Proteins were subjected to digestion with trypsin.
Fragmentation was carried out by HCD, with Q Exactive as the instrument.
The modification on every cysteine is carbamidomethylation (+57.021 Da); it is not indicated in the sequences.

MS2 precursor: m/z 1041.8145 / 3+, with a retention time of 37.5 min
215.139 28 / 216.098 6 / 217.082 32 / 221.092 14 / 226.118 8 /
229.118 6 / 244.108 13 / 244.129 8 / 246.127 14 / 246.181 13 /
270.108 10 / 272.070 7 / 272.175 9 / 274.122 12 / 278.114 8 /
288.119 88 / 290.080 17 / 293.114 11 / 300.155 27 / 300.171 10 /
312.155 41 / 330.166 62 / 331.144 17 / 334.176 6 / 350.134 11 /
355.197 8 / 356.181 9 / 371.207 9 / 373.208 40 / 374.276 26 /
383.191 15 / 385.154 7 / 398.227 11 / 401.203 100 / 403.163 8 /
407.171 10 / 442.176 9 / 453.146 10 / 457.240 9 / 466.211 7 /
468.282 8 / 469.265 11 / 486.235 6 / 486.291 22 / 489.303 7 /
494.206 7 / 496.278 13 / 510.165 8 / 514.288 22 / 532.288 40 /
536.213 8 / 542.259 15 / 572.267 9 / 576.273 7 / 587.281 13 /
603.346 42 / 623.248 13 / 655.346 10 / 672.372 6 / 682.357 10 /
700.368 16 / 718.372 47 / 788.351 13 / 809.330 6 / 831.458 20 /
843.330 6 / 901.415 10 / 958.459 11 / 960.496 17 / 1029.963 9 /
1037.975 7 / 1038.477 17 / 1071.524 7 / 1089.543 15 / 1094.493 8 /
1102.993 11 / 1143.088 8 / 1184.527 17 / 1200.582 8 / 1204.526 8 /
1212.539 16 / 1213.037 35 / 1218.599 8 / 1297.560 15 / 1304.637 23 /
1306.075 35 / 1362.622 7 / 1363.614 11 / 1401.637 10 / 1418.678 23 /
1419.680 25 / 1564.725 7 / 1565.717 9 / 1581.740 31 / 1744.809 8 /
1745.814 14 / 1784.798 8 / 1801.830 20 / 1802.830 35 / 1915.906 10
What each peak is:
y2+ +VK	246.18
y3+ +K	374.28
y4+ +D	489.30
y5+ +N	603.35
y6+ +D	718.37
y7+ +I	831.46
y8+ +E	960.50
y9+ +E	1089.54
y11+ +SQ	1304.64
y12+ +N	1418.68
y13+ +Y	1581.74
y14+ +Y	1744.81
y15+ +G	1801.83
y15++	901.42
y17++ +CL	1037.98
y20++ +GYE	1212.54
b2+ +LT	215.14
b3+ +D	330.17
b4+ +A	401.20
b5+ +L	514.29
b6+ +W	700.37
y9-H2O+	1071.52
y10-NH3+	1200.58
y12-NH3+	1401.64
y13-NH3+	1564.73
y15-NH3+	1784.80
b3-H2O+	312.16
b4-H2O+	383.19
b5-H2O+	496.28
b6-H2O+	682.36
a4+	373.21
a5+	486.29
a6+	672.37
internal SQ	216.10
internal TD	217.08
internal GY	221.09
internal ID	229.12
internal WG	244.11
internal DK	244.13
internal CL-CO	246.13
internal TDA-H2O	270.11
internal EC-H2O	272.07
internal LW-CO	272.18
internal CL	274.12
internal YN	278.11
internal TDA	288.12
internal EC	290.08
internal YE	293.11
internal DAL	300.16
internal LW	300.17
internal CLG	331.14
internal LGY	334.18
internal GYE	350.13
internal ALW	371.21
internal ECL-H2O	385.15
internal ECL	403.16
internal WGY	407.17
internal YEC	453.15
internal NDKV	457.24
internal DALW	486.24
internal CLGY	494.21
internal GYEC	510.17
internal WGYE	536.21
y20++ iso1	1213.04
y12+ iso1	1419.68
y13-NH3+ iso1	1565.72
y14+ iso1	1745.81
y15+ iso1	1802.83
Hits:
1) LTDALWGYECLGYYNSQEEIDNDKVK | 0.99
Measured neutral mass: 3122.422 Da
Residues whose order the peaks leave open: L1-T2, G7-E9, C10-L11, S16-Q17, V25-K26